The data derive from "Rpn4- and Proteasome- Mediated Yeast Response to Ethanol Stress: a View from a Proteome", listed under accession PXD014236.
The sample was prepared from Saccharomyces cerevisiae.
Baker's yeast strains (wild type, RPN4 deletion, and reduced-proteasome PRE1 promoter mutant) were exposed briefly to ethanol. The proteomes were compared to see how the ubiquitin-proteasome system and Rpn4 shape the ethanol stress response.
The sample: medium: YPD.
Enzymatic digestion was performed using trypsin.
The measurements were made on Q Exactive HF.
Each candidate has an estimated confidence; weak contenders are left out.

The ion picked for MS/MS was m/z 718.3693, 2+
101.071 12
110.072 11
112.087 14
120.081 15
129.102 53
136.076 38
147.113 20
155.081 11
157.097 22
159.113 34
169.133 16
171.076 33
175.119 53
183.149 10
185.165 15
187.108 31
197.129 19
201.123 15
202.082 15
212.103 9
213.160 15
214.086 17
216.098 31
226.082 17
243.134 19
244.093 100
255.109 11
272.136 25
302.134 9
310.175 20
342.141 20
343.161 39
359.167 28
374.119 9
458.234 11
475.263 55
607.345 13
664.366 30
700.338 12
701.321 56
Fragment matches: y1-H2O = 129.102 | imm(Y) = 136.076 | y1 = 147.113 | a2 = 159.113 | b2 = 187.108 | y2 = 310.175 | y5 = 607.345 | y6 = 664.366
Peptide matches:
  VSVDEELGPSIYK | 80%
  none of these | 20%